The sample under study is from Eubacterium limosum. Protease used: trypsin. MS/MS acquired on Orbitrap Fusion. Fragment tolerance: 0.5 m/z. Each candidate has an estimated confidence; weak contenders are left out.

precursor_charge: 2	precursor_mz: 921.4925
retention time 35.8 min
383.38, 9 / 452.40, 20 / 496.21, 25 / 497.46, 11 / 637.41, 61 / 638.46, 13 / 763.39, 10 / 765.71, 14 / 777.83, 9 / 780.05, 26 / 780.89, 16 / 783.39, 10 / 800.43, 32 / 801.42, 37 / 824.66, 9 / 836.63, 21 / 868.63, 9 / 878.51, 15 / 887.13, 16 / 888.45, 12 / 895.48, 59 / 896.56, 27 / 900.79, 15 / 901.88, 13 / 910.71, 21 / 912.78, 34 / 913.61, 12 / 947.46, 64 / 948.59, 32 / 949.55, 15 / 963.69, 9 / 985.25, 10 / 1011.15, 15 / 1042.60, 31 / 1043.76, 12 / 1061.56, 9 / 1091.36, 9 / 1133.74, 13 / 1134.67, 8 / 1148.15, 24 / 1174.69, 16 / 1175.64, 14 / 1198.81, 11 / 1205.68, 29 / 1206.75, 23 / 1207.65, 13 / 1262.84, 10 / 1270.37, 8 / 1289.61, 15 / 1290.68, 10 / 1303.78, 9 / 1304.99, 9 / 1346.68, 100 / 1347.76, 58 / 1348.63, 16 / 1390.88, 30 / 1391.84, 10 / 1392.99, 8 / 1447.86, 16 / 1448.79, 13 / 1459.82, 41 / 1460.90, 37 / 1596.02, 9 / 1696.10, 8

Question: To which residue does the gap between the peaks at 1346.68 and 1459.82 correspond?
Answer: That is a gap of 113.14, so it matches leucine or isoleucine (L/I) (residue mass 113.08).

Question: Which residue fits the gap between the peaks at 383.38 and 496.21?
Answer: The residue mass of leucine or isoleucine (L/I) is 113.08, which matches the gap of 112.83.

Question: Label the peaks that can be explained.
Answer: [(383.38, "b4"), (452.40, "y4"), (496.21, "b5"), (637.41, "y6"), (638.46, "y6 iso1"), (780.05, "y14(2+)"), (783.39, "y7-17"), (800.43, "y7"), (836.63, "y15(2+)"), (878.51, "b9-17"), (895.48, "b9"), (896.56, "b9 iso1"), (912.78, "parent-18(2+)"), (947.46, "y8"), (948.59, "y8 iso1"), (1042.60, "b10"), (1043.76, "b10 iso1"), (1174.69, "y10"), (1175.64, "y10 iso1"), (1205.68, "b11"), (1206.75, "b11 iso1"), (1262.84, "b12"), (1289.61, "y11"), (1290.68, "y11 iso1"), (1346.68, "y12"), (1347.76, "y12 iso1"), (1390.88, "b13"), (1391.84, "b13 iso1"), (1447.86, "b14"), (1448.79, "b14 iso1"), (1459.82, "y13"), (1460.90, "y13 iso1"), (1696.10, "b16")]

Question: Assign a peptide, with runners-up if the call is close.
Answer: VALVLGDNIFYGQGFTK
Match probability: 0.99
Alternative assignments: nothing close

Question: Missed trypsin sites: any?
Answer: None were missed.

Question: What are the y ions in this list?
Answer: y4, y6, y7, y8, y10, y11, y12, y13, y14 and y15.